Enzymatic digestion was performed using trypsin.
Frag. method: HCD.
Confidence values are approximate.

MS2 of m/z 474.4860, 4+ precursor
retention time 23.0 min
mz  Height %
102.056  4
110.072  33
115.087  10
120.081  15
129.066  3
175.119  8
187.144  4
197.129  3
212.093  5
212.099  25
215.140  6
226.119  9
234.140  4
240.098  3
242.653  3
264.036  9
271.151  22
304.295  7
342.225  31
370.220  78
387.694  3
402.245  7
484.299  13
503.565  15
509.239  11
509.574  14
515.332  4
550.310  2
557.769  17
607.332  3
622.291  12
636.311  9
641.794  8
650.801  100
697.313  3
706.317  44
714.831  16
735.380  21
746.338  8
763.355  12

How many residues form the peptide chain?
Length: 15 residues.

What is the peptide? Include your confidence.
RNVPQGETEREYFNR
Match probability: 99%

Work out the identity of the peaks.
102.056 imm. E, 120.081 imm. F, 175.119 y1, 197.129 int. VP, 226.119 int. PQ, 234.140 b4²⁺, 271.151 b2, 342.225 a3, 370.220 b3, 509.239 y12³⁺, 509.574 y12³⁺ 13C, 557.769 y8²⁺, 622.291 y9²⁺, 641.794 y10-H2O²⁺, 650.801 y10²⁺, 706.317 y11-NH3²⁺, 714.831 y11²⁺, 763.355 y12²⁺

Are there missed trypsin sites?
The missed-cleavage count is 2, with no cut after R1 and R10.